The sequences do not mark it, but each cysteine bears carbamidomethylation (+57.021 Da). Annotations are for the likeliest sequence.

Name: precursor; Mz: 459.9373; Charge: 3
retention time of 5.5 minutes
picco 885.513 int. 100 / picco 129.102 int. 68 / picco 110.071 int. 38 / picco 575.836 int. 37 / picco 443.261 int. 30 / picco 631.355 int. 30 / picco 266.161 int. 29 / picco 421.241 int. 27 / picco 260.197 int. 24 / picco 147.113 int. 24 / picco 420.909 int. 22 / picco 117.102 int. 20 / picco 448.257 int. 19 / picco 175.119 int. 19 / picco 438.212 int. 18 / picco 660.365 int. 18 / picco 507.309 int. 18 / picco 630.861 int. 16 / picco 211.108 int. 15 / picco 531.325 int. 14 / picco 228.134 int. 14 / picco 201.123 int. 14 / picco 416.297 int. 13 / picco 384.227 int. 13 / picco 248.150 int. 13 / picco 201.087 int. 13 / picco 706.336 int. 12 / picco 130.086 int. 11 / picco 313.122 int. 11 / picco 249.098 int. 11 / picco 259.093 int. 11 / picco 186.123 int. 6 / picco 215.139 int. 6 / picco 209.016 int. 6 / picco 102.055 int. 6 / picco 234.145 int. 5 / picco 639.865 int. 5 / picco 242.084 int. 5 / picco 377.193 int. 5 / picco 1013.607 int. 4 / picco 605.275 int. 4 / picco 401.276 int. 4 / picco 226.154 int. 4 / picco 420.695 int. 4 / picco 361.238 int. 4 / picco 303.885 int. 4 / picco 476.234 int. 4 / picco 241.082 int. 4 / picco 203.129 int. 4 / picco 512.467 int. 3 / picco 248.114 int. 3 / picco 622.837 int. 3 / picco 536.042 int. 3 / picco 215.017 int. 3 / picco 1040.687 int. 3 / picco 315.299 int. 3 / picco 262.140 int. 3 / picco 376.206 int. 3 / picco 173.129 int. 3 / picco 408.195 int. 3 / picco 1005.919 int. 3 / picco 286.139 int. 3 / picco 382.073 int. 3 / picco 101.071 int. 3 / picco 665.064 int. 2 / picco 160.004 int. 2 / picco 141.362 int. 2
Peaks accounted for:
175.12 → y1
416.30 → y3
531.33 → y4
660.37 → y5
885.51 → y7
443.26 → y7²⁺
1013.61 → y8
507.31 → y8²⁺
575.84 → y9²⁺
384.23 → y9³⁺
639.87 → y10²⁺
228.13 → b2
630.86 → y10-H2O²⁺
631.36 → y10-NH3²⁺
211.11 → b2-NH3
226.15 → int. KP
266.16 → int. HK
101.07 → Imm-Q
102.06 → Imm-E
110.07 → Imm-H
Interpretation: VQHKPKEDKLR, 0.99
Modified residues: none
Formula: C60H104N20O17
Theoretical neutral mass: 1376.7888 Da
Precursor error: +0.9 ppm
Intensity explained: 50%
Bonds covered: 8 of 10
Taxon: Homo sapiens
Order taken from the database: P5-K6, K9-L10

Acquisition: Organism: Homo sapiens. Recorded for this sample: material: right atrium biopsy; clinical group: mitral valve regurgitation; fraction: 1. Cleaved with trypsin. Instrument: Q Exactive, HCD.